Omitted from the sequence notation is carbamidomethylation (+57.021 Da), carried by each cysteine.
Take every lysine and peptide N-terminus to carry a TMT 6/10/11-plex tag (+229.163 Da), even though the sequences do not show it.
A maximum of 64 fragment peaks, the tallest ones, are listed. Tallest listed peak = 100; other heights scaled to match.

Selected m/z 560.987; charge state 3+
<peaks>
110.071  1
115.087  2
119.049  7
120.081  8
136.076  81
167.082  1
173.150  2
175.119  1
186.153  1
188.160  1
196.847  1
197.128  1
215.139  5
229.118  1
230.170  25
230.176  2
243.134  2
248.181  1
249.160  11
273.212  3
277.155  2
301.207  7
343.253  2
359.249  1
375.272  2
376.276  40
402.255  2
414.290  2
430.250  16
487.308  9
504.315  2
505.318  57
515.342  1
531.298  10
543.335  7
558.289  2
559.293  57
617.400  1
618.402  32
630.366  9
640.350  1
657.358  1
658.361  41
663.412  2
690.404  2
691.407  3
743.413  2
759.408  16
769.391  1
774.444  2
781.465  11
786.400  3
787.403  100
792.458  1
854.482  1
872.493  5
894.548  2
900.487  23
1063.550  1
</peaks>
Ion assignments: 787.403 [b_5]; 136.076 [immonium Y]; 559.293 [b_3]; 505.318 [y_2]; 658.361 [b_4]; 376.276 [y_1]; 618.402 [y_3]; 230.170 [tag ion]; 900.487 [b_6]; 430.250 [b_2]; 759.408 [a_5]; 249.160 [LY-CO internal]; 781.465 [y_4]; 531.298 [a_3]; 630.366 [a_4]; 487.308 [y_2-H2O]; 301.207 [b_1]; 872.493 [a_6]; 215.139 [EL-CO internal]; 273.212 [a_1]; 402.255 [a_2]; 277.155 [LY internal]; 243.134 [EL internal]; 894.548 [y_5]; 1063.550 [b_7]; 769.391 [b_5-H2O]; 359.249 [y_1-NH3]; 640.350 [b_4-H2O]; 229.118 [EV internal]
Call: AEEVELYLEK
Assignment confidence: confident
Chemical formula: C71[13C]8H127N13[15N]2O24
Matched intensity: 90%
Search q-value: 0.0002
Source protein: Transmembrane protein 87A (TMEM87A, Q8NBN3)
Neutral mass: 1679.939 Da
Stretches of unproven order: none

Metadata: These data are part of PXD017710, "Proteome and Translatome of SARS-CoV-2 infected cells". The biological source of the sample is Homo sapiens. Recorded for this sample: run type: fraction series; material: cells; fraction: 2. Proteins were cut into peptides with trypsin. Mass spectrometer Q Exactive HF, fragmentation HCD.